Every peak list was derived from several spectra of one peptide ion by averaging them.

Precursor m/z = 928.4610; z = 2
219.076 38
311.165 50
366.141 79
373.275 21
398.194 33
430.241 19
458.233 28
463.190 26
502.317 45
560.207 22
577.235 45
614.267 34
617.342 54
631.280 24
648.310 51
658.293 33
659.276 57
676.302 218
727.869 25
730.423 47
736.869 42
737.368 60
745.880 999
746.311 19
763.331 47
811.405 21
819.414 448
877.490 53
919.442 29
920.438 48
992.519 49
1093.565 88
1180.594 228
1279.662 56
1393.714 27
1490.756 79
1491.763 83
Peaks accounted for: b2 219.08; internal PNV 311.17; b3 366.14; y3 373.28; internal PNVS 398.19; internal FPNV 458.23; b4 463.19; y4 502.32; b5-NH3 560.21; b5 577.24; internal PNVSTD 614.27; y5 617.34; a6 648.31; b6-H2O 658.29; b6-NH3 659.28; b6 676.30; y6 730.42; y13-H2O²⁺ 736.87; y13-NH3²⁺ 737.37; y13²⁺ 745.88; b7-NH3 746.31; b7 763.33; y14²⁺ 819.41; y7 877.49; precursor-H2O²⁺ 919.44; y8 992.52; y9 1093.57; y10 1180.59; y11 1279.66; y12 1393.71; y13 1490.76; y13+i 1491.76
Interpretation: SMFPNVSTDFIDELIK
Match confidence: very strong
Modifications: none; Chemical formula: C84H130N18O27S; Share of listed intensity explained: 96%; Backbone bonds with an ion: 12 of 15; Residues whose order the peaks leave open: S1-M2, L14-K16

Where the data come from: In terms of species, the sample is from Zea mays. The experiment used CID for fragmentation.